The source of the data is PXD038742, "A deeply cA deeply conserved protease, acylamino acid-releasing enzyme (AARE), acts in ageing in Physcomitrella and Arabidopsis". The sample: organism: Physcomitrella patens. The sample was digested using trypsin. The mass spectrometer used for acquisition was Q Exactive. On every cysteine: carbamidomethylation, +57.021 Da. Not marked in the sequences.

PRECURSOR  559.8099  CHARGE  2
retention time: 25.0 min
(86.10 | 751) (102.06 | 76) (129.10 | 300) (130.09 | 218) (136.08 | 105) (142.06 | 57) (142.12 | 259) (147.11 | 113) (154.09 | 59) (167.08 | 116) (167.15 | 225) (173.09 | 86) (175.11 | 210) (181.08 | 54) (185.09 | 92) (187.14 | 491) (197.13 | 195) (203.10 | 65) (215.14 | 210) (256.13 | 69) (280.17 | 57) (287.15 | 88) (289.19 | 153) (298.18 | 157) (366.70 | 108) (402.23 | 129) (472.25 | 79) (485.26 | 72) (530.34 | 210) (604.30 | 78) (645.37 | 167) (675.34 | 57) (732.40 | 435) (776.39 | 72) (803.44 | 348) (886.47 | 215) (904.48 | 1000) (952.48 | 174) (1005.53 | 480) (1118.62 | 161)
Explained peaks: 147.11 y1 +K; 530.34 y4 +NLR; 645.37 y5 +D; 732.40 y6 +S; 366.70 y6^2+; 803.44 y7 +A; 402.23 y7^2+; 904.48 y8 +T; 1005.53 y9 +T; 215.14 b2 +IT; 129.10 y1-H2O; 886.47 y8-H2O; 197.13 b2-H2O; 298.18 b3-H2O; 187.14 a2; 1118.62 p; 173.09 internal TA; 185.09 internal TT-H2O; 203.10 internal TT; 86.10 Imm-L/I
Top candidate: ITTASDNLRK
Match confidence: high
Modifications: none; Formula: C46H83N15O17; Monoisotopic mass: 1117.6091 Da; Mass error: -3.5 ppm; Share of listed intensity explained: 71%; From protein: Uncharacterized protein (LOC112291799, A0A2K1JIX3); Residues whose order the peaks leave open: N7-R9